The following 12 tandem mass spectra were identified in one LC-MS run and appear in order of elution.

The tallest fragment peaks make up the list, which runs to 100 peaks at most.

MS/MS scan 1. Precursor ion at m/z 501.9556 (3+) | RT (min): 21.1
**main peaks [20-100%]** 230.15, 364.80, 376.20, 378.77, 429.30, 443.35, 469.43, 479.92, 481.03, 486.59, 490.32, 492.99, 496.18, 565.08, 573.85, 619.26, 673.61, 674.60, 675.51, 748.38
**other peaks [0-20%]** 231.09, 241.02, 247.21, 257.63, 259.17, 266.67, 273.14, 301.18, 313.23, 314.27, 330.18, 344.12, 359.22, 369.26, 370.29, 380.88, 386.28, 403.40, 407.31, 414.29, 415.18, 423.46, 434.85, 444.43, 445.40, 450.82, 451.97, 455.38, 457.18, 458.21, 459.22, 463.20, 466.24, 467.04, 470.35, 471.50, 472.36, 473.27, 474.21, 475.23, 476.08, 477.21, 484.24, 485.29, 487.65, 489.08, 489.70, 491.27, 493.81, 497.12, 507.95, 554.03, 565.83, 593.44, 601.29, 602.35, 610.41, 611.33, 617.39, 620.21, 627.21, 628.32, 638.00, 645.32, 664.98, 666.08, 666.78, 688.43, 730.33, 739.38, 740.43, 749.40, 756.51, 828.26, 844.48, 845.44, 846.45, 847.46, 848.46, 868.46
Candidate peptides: {"[TMT6plex]-RQLEEENK[TMT6plex]": "99%"}
Backbone bonds with an ion: 6 of 7
Protein match: Myosin-3 (Myh3, P13541)
Residues: 1318-1325
Measured neutral mass: 1502.845 Da
What each peak is:
257.63 → b2(2+)
376.20 → y1
378.77 → b4(2+)
386.28 → b1
443.35 → b5(2+)
473.27 → y2-NH3
490.32 → y2
491.27 → y2 M+1
565.08 → b7(2+)
601.29 → y3-H2O
610.41 → b3-NH3
611.33 → b3-NH3 M+1
619.26 → y3
620.21 → y3 M+1
748.38 → y4
749.40 → y4 M+1
756.51 → b4

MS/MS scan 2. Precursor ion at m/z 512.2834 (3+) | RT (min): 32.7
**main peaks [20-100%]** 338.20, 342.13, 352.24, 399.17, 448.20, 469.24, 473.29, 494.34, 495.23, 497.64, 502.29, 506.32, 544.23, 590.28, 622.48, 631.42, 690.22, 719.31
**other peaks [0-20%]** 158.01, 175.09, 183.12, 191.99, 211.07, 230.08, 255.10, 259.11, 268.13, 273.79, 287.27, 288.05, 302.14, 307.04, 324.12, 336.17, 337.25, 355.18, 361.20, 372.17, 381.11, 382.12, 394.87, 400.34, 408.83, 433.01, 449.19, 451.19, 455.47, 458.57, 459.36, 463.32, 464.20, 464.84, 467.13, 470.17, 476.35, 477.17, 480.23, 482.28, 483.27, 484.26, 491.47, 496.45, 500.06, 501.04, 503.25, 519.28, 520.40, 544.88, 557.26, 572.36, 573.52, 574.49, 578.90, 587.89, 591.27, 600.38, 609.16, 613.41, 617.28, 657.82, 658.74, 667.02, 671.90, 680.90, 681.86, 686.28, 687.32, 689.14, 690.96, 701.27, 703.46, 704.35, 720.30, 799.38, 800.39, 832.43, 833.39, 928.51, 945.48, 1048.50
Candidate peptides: {"[TMT6plex]-RTSELEAASSVR": "99%"}
Backbone bonds with an ion: 9 of 11
Protein match: Titin (Ttn, A2ASS6)
Residues: 34290-34301
Measured neutral mass: 1533.828 Da
What each peak is:
175.09 → y1
352.24 → b4(2+)
361.20 → y3
408.83 → b5(2+)
448.20 → y4
449.19 → y4 M+1
459.36 → a2
469.24 → b2-H2O
473.29 → b6(2+)
502.29 → y5-NH3
503.25 → y5-NH3 M+1
506.32 → precursor-H2O(3+)
519.28 → y5
520.40 → y5 M+1
544.23 → b8(2+)
578.90 → b9-H2O(2+)
587.89 → b9(2+)
590.28 → y6
591.27 → y6 M+1
622.48 → b10-H2O(2+)
631.42 → b10(2+)
671.90 → b11-H2O(2+)
680.90 → b11(2+)
686.28 → b4-NH3
687.32 → b4-NH3 M+1
703.46 → b4
719.31 → y7
720.30 → y7 M+1
799.38 → b5-NH3
800.39 → b5-NH3 M+1
832.43 → y8
833.39 → y8 M+1
945.48 → b6
1048.50 → y10

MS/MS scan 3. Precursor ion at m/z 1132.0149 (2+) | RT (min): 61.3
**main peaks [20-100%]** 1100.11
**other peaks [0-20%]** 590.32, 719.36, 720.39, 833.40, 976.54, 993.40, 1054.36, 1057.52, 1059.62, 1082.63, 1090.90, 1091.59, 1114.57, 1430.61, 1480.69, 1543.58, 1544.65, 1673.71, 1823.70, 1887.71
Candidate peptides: {"[TMT6plex]-C[Carbamidomethyl]AEENC[Carbamidomethyl]FM[Oxidation]QQSQEK[TMT6plex]": "90%"}
Backbone bonds with an ion: 5 of 13
Protein match: Complement C3 (C3, P01027)
Residues: 1513-1526
Measured neutral mass: 2262.015 Da
What each peak is:
720.39 → y4
833.40 → b5
976.54 → y6
993.40 → b6
1543.58 → b10
1887.71 → b13

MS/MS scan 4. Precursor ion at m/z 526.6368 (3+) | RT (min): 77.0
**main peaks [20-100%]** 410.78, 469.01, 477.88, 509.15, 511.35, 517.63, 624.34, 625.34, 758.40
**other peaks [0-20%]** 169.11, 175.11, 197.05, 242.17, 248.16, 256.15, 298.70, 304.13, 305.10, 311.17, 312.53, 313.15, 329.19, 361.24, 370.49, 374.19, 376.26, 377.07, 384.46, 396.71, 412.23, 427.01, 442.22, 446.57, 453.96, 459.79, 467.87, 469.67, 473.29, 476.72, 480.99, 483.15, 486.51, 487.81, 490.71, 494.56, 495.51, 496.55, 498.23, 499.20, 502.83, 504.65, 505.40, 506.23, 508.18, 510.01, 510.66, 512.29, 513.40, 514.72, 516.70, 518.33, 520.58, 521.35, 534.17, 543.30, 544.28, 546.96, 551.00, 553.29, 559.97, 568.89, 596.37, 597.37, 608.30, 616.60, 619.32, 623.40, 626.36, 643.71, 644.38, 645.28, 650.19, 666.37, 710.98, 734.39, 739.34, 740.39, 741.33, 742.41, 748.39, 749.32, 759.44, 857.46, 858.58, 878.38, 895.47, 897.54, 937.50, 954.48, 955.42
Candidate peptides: {"[TMT6plex]-SGHLPVNTTLPGR": "99%"}
Backbone bonds with an ion: 10 of 12
Protein match: RPE-retinal G protein-coupled receptor (Rgr, Q9Z2B3)
Residues: 206-218
Measured neutral mass: 1576.889 Da
What each peak is:
175.11 → y1
329.19 → y3
361.24 → b5(2+)
374.19 → b2
410.78 → b6(2+)
442.22 → y4
467.87 → b7(2+)
477.88 → y9(2+)
511.35 → b3
512.29 → b3 M+1
518.33 → b8(2+)
520.58 → precursor-H2O(3+)
543.30 → y5
544.28 → y5 M+1
624.34 → b4
644.38 → y6
645.28 → y6 M+1
758.40 → y7
759.44 → y7 M+1
857.46 → y8
858.58 → y8 M+1
954.48 → y9
955.42 → y9 M+1

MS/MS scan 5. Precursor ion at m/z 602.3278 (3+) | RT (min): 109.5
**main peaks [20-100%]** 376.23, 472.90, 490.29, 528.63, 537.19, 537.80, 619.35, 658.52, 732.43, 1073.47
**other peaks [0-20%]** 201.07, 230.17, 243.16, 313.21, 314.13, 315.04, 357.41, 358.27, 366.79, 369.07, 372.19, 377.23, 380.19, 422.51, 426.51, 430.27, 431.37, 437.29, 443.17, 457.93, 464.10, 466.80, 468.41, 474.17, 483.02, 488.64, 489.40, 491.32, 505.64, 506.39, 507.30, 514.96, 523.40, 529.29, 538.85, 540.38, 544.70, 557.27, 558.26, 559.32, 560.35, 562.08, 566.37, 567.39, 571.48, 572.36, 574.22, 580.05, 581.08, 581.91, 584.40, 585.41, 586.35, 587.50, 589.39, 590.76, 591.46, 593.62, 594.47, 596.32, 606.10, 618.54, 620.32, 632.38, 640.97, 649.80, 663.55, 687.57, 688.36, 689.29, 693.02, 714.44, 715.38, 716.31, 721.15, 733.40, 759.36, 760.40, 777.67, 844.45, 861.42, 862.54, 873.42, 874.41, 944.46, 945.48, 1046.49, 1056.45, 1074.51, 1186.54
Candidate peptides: {"[TMT6plex]-SLEEANAELENK[TMT6plex]": "99%"}
Backbone bonds with an ion: 8 of 11
Protein match: Keratin, type I cytoskeletal 12 (Krt12, Q64291)
Residues: 139-150
Measured neutral mass: 1803.962 Da
What each peak is:
358.27 → y1-H2O
366.79 → y4(2+)
376.23 → y1
377.23 → y1 M+1
380.19 → b5(2+)
430.27 → b2
437.29 → b6(2+)
466.80 → y6(2+)
472.90 → b7(2+)
490.29 → y2
491.32 → y2 M+1
537.19 → b8(2+)
559.32 → b3 or y8(2+)
593.62 → b9(2+)
619.35 → y3
620.32 → y3 M+1
649.80 → b10-H2O(2+) or b10-NH3(2+)
658.52 → b10(2+)
688.36 → b4 or y10(2+)
714.44 → y4-H2O
715.38 → b11(2+) or y4-NH3
732.43 → y4
733.40 → y4 M+1
759.36 → b5
760.40 → b5 M+1
844.45 → y5-NH3
861.42 → y5
862.54 → y5 M+1
873.42 → b6
874.41 → b6 M+1
944.46 → b7
945.48 → b7 M+1
1046.49 → y7
1073.47 → b8
1074.51 → b8 M+1
1186.54 → b9

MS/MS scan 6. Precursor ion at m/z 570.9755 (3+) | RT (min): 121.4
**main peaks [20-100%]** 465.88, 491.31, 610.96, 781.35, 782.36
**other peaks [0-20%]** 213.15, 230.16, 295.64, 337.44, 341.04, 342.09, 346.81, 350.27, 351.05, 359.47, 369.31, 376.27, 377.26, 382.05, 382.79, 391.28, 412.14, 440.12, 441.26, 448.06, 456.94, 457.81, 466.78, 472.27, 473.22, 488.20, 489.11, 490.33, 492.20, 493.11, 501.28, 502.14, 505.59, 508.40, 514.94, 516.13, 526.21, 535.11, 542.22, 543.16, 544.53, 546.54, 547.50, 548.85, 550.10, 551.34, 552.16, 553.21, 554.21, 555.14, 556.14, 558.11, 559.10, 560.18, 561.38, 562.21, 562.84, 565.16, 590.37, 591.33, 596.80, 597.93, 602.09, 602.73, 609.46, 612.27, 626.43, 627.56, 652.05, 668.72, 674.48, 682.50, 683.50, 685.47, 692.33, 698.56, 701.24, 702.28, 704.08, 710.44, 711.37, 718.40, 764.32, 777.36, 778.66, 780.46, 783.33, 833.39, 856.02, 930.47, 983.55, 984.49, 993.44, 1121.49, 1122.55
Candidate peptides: {"[TMT6plex]-MFTTAPDQVDK[TMT6plex]": "99%"}
Backbone bonds with an ion: 6 of 10
Protein match: Ceruloplasmin (Cp, Q61147)
Residues: 594-604
Measured neutral mass: 1709.905 Da
What each peak is:
376.27 → y1
377.26 → y1 M+1
456.94 → y6-H2O(2+)
465.88 → y6(2+)
473.22 → y2-H2O
490.33 → b2-H2O
491.31 → y2
492.20 → y2 M+1
501.28 → y7(2+)
508.40 → b2
561.38 → b8(2+)
590.37 → y3
602.09 → b9-H2O(2+) or y9(2+)
610.96 → b9(2+)
692.33 → b4-H2O
710.44 → b4
711.37 → b4 M+1
781.35 → b5
782.36 → b5 M+1
930.47 → y6
1121.49 → b8
1122.55 → b8 M+1

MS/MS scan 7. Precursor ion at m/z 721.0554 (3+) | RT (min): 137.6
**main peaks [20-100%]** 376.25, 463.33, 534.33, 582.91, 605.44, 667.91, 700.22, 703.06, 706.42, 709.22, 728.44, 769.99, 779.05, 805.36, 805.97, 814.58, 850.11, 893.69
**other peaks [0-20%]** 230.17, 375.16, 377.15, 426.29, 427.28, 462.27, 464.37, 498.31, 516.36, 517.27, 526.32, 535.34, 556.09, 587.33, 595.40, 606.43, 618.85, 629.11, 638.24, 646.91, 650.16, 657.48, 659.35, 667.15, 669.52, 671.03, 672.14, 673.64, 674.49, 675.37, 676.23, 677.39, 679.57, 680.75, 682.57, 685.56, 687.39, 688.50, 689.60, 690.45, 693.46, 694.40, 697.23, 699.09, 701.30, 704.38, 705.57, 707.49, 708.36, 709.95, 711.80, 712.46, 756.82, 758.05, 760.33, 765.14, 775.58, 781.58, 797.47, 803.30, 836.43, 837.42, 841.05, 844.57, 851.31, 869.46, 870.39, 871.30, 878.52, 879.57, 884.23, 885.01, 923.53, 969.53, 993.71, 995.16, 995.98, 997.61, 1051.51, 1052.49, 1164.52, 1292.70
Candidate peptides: {"[TMT6plex]-SYDLQSQLQYTAASK[TMT6plex]": "99%"}
Backbone bonds with an ion: 11 of 14
Protein match: Nebulin (Neb, A0A571BF58)
Residues: 5349-5363
Measured neutral mass: 2160.144 Da
What each peak is:
376.25 → y1
377.15 → y1 M+1
463.33 → y2
464.37 → y2 M+1
516.36 → y3-H2O
534.33 → y3
535.34 → y3 M+1
582.91 → b8(2+)
587.33 → y4-H2O
595.40 → b3
605.44 → y4
606.43 → y4 M+1
646.91 → b9(2+)
688.50 → y5-H2O
706.42 → y5
707.49 → y5 M+1
728.44 → b10(2+)
769.99 → b11-H2O(2+)
779.05 → b11(2+)
805.36 → b12-H2O(2+)
814.58 → b12(2+)
836.43 → b5
837.42 → b5 M+1
841.05 → b13-H2O(2+)
850.11 → b13(2+)
869.46 → y6
870.39 → y6 M+1
893.69 → b14(2+)
923.53 → b6
997.61 → y7
1051.51 → b7
1052.49 → b7 M+1
1164.52 → b8
1292.70 → b9

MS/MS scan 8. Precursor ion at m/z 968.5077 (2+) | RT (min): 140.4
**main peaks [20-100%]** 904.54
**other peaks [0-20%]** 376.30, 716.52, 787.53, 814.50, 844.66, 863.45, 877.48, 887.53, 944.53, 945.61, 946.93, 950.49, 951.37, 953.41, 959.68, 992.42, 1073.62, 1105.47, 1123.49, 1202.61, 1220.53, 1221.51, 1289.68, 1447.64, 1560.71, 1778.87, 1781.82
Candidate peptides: {"[TMT6plex]-C[Carbamidomethyl]EQSEELDNLIK[TMT6plex]": "90%"}
Backbone bonds with an ion: 5 of 11
Protein match: Sciellin (Scel, Q9EQG3)
Residues: 455-466
Measured neutral mass: 1935.001 Da
What each peak is:
376.30 → y1
716.52 → y4
814.50 → y5-NH3
992.42 → b6
1105.47 → b7
1220.53 → b8
1221.51 → b8 M+1
1447.64 → b10
1560.71 → b11

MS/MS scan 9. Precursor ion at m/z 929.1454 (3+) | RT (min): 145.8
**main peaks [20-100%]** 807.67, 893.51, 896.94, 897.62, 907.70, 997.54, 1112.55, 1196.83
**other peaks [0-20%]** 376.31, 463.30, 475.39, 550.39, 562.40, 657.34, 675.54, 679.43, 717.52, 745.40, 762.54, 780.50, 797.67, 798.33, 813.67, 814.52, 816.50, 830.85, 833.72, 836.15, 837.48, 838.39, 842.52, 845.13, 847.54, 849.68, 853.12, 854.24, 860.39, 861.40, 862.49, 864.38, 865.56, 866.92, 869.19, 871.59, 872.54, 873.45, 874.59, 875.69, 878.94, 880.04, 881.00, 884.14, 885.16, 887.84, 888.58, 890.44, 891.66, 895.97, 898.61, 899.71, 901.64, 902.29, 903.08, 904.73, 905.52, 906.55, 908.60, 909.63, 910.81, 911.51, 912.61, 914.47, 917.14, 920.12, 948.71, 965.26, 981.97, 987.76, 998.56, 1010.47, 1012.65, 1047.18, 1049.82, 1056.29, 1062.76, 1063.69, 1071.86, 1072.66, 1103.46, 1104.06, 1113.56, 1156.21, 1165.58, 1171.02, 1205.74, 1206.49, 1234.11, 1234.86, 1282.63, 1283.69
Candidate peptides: {"[TMT6plex]-SYVDVNEEGTEAAAATGESISVK[TMT6plex]": "99%"}
Backbone bonds with an ion: 11 of 22
Protein match: Serpin B11 (Serpinb11, Q9CQV3)
Residues: 332-354
Measured neutral mass: 2784.414 Da
What each peak is:
376.31 → y1
475.39 → y2
562.40 → y3
675.54 → y4
762.54 → y5 or b12(2+)
833.72 → b14(2+)
869.19 → b15(2+)
874.59 → y6-NH3
875.69 → y16(2+)
890.44 → b6-NH3
891.66 → y6
907.70 → b6
908.60 → b6 M+1
1012.65 → b18(2+)
1112.55 → b20(2+)
1156.21 → b21(2+)
1165.58 → b8

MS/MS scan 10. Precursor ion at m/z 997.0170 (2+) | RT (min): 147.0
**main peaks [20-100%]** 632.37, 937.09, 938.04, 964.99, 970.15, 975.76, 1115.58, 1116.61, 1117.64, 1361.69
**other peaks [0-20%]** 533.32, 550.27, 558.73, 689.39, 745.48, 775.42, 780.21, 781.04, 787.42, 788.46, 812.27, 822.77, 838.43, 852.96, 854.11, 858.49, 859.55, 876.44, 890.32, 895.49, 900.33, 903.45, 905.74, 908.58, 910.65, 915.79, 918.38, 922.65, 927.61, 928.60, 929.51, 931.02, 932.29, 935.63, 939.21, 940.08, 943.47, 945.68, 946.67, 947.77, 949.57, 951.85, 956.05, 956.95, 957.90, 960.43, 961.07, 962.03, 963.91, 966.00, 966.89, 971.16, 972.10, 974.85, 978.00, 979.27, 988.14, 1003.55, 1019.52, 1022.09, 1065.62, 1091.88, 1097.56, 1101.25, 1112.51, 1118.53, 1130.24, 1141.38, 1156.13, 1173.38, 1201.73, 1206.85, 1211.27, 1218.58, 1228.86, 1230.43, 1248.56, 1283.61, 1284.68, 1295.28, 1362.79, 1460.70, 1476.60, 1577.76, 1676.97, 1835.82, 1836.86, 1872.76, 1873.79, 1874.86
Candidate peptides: {"[TMT6plex]-SVTDITQEDIELASSR": "99%"}
Backbone bonds with an ion: 6 of 15
Protein match: Glutamate rich 1 (Erich1, E9PY43)
Residues: 211-226
Measured neutral mass: 1992.019 Da
What each peak is:
533.32 → y5
632.37 → b4
745.48 → b5
775.42 → y7
1019.52 → y9
1218.58 → b9
1248.56 → y11
1361.69 → y12
1362.79 → y12 M+1
1460.70 → b11
1577.76 → y14

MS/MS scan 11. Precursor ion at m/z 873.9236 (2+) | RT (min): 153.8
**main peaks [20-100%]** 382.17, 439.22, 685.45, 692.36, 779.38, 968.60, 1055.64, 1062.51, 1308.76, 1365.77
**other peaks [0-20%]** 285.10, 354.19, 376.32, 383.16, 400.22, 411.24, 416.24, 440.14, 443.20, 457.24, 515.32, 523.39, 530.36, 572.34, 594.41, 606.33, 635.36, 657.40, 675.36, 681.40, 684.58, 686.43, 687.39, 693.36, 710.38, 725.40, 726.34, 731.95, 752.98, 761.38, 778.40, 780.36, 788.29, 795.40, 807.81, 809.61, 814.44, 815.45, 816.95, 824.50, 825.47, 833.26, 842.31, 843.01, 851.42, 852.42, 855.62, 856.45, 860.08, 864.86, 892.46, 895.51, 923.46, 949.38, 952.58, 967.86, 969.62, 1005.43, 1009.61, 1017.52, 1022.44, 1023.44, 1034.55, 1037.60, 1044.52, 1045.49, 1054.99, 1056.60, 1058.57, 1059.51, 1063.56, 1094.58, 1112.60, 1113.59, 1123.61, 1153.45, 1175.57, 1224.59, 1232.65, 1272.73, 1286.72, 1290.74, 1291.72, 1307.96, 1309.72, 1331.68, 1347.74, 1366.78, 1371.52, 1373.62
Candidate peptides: {"[Acetyl]-SIMSYNGGAVMAM[Oxidation]K[TMT6plex]": "90%"}
Backbone bonds with an ion: 9 of 13
Protein match: Proteasome subunit beta type-3 (Psmb3, Q9R1P1)
Residues: 2-15
Measured neutral mass: 1745.833 Da
What each peak is:
376.32 → y1
443.20 → b4-H2O
523.39 → y2
594.41 → y3
606.33 → b5-H2O
710.38 → a6
725.40 → y4
726.34 → y4 M+1
778.40 → b7-NH3
795.40 → b7
824.50 → y5
825.47 → y5 M+1
895.51 → y6
923.46 → b9
952.58 → y7
1009.61 → y8
1022.44 → b10
1023.44 → b10 M+1
1123.61 → y9
1153.45 → b11
1371.52 → b13

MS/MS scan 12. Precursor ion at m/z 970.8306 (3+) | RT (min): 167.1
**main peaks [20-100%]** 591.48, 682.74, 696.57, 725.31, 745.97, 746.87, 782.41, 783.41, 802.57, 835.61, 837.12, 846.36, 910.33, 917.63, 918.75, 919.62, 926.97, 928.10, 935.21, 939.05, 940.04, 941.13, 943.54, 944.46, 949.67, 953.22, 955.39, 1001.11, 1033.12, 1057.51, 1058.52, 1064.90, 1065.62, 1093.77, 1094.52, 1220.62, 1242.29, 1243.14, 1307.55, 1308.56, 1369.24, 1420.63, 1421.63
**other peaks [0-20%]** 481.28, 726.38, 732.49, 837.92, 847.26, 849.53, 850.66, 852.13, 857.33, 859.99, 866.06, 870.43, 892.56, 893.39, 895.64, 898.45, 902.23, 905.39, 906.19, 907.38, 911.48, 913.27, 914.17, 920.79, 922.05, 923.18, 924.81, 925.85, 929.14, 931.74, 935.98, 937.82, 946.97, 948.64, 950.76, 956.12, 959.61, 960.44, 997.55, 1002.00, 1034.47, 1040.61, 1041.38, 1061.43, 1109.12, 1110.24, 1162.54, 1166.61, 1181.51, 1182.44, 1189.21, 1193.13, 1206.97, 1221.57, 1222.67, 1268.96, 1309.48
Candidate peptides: {"[TMT6plex]-HNPGGPSSAM[Oxidation]PLVLSYFQGPEAGPVR": "99%"}
Backbone bonds with an ion: 13 of 25
Protein match: Retinol-binding protein 3 (Rbp3, P49194)
Residues: 478-503
Measured neutral mass: 2909.470 Da
What each peak is:
481.28 → b2 or y5-H2O
696.57 → b12(2+)
725.31 → y7
726.38 → y7 M+1
745.97 → b13(2+)
782.41 → y8
783.41 → y8 M+1
802.57 → b14(2+)
893.39 → y9-NH3
910.33 → y9
911.48 → y9 M+1
939.05 → y17(2+)
1001.11 → b17(2+)
1034.47 → b9
1057.51 → y10
1058.52 → y10 M+1
1061.43 → y20(2+)
1064.90 → b18(2+)
1093.77 → b19(2+)
1110.24 → y21(2+)
1181.51 → b10
1220.62 → y11
1221.57 → y11 M+1
1242.29 → b22(2+)
1307.55 → y12
1420.63 → y13
1421.63 → y13 M+1

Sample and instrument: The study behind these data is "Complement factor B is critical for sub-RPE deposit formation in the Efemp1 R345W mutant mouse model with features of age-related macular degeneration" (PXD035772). The sample analysed here came from Mus musculus. Proteolytic enzyme: trypsin. The mass spectrometer used was Orbitrap Fusion Lumos, with CID as the fragmentation method. Low-resolution MS/MS; allow 0.5 m/z on fragment masses.